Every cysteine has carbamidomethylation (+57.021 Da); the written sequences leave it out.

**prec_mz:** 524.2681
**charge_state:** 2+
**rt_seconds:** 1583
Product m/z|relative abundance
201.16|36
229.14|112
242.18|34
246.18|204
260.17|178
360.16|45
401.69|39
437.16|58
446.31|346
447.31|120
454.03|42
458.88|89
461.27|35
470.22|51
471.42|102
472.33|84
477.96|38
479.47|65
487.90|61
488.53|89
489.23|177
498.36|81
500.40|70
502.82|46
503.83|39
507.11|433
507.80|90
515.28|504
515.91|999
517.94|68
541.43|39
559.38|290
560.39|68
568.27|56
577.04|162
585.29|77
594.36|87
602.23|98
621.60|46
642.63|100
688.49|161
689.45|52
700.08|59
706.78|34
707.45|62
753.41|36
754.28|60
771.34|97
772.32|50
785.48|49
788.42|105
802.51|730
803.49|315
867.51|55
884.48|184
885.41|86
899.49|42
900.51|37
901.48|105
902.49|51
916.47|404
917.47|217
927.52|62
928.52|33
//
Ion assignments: y2 +IK at 260.17, y3 +W at 446.31, y4 +L at 559.38, y5 +E at 688.49, y6 +N at 802.51, y7 +N at 916.47, y7(2+) at 458.88, b2 +MN at 246.18, b3 +N at 360.16, b4 +E at 489.23, b5 +L at 602.23, b6 +W at 788.42, b7 +I at 901.48, y2-H2O at 242.18, y4-H2O at 541.43, y6-NH3 at 785.48, y7-NH3 at 899.49, b2-NH3 at 229.14, b5-NH3 at 585.29, b6-NH3 at 771.34, b7-NH3 at 884.48, a4 at 461.27, precursor-H2O(2+) at 515.28, y3+i at 447.31, y4+i at 560.39, y5+i at 689.45, b6-NH3+i at 772.32, y6+i at 803.49, b7-NH3+i at 885.41, b7+i at 902.49, y7+i at 917.47
Candidate: MNNELWIK
Chance of being right: 99%
Modified residues: none | Chemical formula: C47H74N12O13S | Intensity explained: 60% | Precursor neutral mass: 1046.522 Da

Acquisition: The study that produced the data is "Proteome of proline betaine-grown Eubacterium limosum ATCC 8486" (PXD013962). In terms of species, the sample is from Eubacterium limosum. Sample conditions: strain: ATCC 8486; material: cells; medium: defined medium with 50 mM proline betaine; treatment: growth substrate proline betaine. Protease used: trypsin. Spectra were acquired on Orbitrap Fusion. Fragment tolerance: 0.5 m/z.